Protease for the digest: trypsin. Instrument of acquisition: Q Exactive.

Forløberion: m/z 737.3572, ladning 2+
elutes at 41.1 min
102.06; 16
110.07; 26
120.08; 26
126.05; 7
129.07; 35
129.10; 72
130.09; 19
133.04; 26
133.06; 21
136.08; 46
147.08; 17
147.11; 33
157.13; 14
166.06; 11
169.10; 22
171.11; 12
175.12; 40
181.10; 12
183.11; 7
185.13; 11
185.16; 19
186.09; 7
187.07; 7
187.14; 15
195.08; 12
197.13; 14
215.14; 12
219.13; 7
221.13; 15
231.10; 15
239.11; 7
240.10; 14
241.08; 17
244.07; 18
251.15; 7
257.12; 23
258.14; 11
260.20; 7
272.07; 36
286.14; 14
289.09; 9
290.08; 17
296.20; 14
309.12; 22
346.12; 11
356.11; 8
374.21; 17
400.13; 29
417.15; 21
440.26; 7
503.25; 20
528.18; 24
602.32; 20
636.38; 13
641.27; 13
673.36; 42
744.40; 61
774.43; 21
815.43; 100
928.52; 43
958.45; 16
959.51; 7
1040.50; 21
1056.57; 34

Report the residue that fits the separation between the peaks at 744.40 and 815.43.
The gap is 71.03, which matches alanine (A), residue mass 71.04.

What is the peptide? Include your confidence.
EC[Carbamidomethyl]QQLAAAVEQAR
Assignment confidence: confident, 99%

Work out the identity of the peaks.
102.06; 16 a1
110.07; 26 ?
120.08; 26 ?
126.05; 7 ?
129.07; 35 ?
129.10; 72 ?
130.09; 19 ?
133.04; 26 imm. C(cam)
133.06; 21 ?
136.08; 46 ?
147.08; 17 ?
147.11; 33 ?
157.13; 14 ?
166.06; 11 ?
169.10; 22 ?
171.11; 12 ?
175.12; 40 y1
181.10; 12 ?
183.11; 7 ?
185.13; 11 ?
185.16; 19 ?
186.09; 7 ?
187.07; 7 ?
187.14; 15 ?
195.08; 12 ?
197.13; 14 ?
215.14; 12 ?
219.13; 7 ?
221.13; 15 ?
231.10; 15 ?
239.11; 7 ?
240.10; 14 ?
241.08; 17 ?
244.07; 18 ?
251.15; 7 ?
257.12; 23 ?
258.14; 11 ?
260.20; 7 ?
272.07; 36 b2-H2O
286.14; 14 ?
289.09; 9 ?
290.08; 17 b2
296.20; 14 ?
309.12; 22 ?
346.12; 11 ?
356.11; 8 ?
374.21; 17 y3
400.13; 29 b3-H2O
417.15; 21 C[Carbamidomethyl]QQ internal
440.26; 7 ?
503.25; 20 y4
528.18; 24 b4-H2O
602.32; 20 y5
636.38; 13 ?
641.27; 13 b5-H2O
673.36; 42 y6
744.40; 61 y7
774.43; 21 ?
815.43; 100 y8
928.52; 43 y9
958.45; 16 ?
959.51; 7 ?
1040.50; 21 ?
1056.57; 34 y10

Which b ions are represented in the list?
b2.

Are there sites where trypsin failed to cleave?
None.